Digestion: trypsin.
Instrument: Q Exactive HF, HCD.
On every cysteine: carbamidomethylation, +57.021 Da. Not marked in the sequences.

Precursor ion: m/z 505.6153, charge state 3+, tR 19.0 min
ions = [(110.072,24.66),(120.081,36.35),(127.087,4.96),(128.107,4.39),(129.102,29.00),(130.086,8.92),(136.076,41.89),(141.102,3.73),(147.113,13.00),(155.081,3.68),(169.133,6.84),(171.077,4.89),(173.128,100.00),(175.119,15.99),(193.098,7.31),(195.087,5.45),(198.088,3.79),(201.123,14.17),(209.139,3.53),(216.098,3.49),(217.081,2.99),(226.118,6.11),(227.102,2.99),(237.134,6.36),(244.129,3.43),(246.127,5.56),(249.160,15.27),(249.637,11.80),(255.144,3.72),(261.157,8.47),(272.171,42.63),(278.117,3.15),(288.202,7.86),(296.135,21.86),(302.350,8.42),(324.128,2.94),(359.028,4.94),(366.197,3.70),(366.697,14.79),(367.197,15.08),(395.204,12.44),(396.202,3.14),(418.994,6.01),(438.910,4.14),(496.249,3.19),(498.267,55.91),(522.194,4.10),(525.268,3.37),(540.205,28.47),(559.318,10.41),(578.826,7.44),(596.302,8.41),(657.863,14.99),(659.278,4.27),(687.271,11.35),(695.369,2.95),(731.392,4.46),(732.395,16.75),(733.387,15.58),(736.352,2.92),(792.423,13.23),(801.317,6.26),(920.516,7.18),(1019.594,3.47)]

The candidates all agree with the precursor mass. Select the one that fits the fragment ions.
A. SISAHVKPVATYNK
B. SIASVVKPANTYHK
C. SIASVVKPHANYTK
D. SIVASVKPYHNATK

A, that is, SISAHVKPVATYNK.

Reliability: 0.99
Peak labels:
- a2, 173.128
- Y immonium, 136.076
- y1-H2O, 129.102
- H immonium, 110.072
- int. SAH, 296.135
- y12(2+), 657.863
- b2, 201.123
- y7, 792.423
- y1, 147.113
- int. SAHV, 395.204
- y1-NH3, 130.086
- y2, 261.157
- y5, 596.302
- y10(2+), 578.826
- y8, 920.516
- y12(3+), 438.910
- y9, 1019.594
- y2-NH3, 244.129
- y4, 525.268
- b5, 496.249
- y6, 695.369
Further peaks fit a co-eluting peptide: HGETDFNTDPEPR, charge 3, m/z 505.56; its peaks: y1 175.119, b2 195.087, y2 272.171, b3 324.128, y4 498.267, b5 540.205, b6 687.271, b7 801.317